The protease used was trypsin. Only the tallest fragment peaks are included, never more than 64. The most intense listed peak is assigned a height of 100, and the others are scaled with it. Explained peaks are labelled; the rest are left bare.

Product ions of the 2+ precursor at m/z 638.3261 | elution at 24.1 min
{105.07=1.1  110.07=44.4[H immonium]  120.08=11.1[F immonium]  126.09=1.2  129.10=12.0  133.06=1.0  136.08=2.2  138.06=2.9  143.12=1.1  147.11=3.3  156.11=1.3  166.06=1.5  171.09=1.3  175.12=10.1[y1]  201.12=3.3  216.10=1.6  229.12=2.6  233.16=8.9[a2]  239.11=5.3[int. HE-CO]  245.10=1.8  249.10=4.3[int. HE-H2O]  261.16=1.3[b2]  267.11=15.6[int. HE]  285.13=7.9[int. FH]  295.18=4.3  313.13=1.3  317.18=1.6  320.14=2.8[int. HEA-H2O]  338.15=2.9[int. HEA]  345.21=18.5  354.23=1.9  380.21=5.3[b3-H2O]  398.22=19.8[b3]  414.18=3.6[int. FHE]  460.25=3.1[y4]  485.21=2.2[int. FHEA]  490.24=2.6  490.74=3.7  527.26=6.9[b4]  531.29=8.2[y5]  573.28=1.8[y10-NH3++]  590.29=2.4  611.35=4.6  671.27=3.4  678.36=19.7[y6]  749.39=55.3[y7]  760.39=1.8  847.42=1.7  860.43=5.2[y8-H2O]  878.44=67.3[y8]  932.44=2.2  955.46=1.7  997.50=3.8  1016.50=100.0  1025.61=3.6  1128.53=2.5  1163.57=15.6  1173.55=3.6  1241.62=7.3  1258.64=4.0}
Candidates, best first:
* LFHEAFADAVR - secure
Theoretical neutral mass: 1274.6408 Da
Mass error: -2.4 ppm
Cleavages seen: 7 of 10
Measured neutral mass: 1274.638 Da